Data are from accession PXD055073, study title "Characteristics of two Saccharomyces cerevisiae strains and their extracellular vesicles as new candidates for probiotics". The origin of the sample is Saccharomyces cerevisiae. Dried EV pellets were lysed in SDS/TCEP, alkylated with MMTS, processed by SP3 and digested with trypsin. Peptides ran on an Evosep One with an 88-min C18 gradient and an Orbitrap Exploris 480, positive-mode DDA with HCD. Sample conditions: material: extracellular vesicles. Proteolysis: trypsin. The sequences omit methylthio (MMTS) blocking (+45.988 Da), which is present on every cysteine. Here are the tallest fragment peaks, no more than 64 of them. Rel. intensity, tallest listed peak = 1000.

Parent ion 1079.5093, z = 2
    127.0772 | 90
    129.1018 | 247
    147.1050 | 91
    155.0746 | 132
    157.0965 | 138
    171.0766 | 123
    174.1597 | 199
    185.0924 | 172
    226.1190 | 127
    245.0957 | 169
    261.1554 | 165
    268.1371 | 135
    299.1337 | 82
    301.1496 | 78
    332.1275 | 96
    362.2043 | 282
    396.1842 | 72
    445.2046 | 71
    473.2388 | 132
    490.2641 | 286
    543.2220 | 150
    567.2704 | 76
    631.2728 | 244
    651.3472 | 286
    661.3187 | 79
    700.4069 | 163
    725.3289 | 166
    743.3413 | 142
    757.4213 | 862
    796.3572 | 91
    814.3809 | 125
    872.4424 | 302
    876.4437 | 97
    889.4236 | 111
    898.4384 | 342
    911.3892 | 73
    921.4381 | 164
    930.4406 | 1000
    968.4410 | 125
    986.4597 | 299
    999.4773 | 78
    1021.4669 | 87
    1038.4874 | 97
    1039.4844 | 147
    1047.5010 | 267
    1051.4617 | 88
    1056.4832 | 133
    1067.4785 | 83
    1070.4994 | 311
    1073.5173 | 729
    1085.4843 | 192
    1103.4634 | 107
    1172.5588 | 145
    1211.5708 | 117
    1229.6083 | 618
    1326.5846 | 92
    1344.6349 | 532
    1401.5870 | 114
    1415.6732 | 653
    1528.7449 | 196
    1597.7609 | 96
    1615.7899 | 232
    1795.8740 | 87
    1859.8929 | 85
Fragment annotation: 129.1018 [y_1-H2O], 157.0965 [a_2], 185.0924 [b_2], 245.0957 [int PM[Oxidation]], 261.1554 [y_2], 299.1337 [b_3], 301.1496 [int VSN], 332.1275 [int PM[Oxidation]S], 362.2043 [y_3], 396.1842 [b_4], 473.2388 [y_4-NH3], 490.2641 [y_4], 543.2220 [b_5], 631.2728 [int PM[Oxidation]SLAD], 700.4069 [y_6], 725.3289 [b_7-H2O], 743.3413 [b_7], 757.4213 [y_7], 796.3572 [b_8-H2O], 814.3809 [b_8], 872.4424 [y_8], 898.4384 [y_18-CH4SO^2+], 911.3892 [b_9-H2O], 921.4381 [y_18-H2O^2+], 930.4406 [y_18^2+], 1047.5010 [parent-CH4SO^2+], 1056.4832 [y_10-NH3], 1067.4785 [b_11-H2O], 1070.4994 [parent-H2O^2+], 1073.5173 [y_10], 1085.4843 [b_11], 1229.6083 [y_12], 1344.6349 [y_13], 1401.5870 [b_14], 1415.6732 [y_14], 1528.7449 [y_15], 1597.7609 [y_16-H2O], 1615.7899 [y_16], 1795.8740 [y_18-CH4SO], 1859.8929 [y_18]
Plausible peptides:
- SPNPM[Oxidation]SLADGVSNDGPIQTNK (99%)
Formula: C88H144N26O35S | Precursor error: +1.5 ppm | Matched intensity: 77% | Bonds covered: 15 of 20 | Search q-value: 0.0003 | Species: Saccharomyces cerevisiae | Measured neutral mass: 2157.004 Da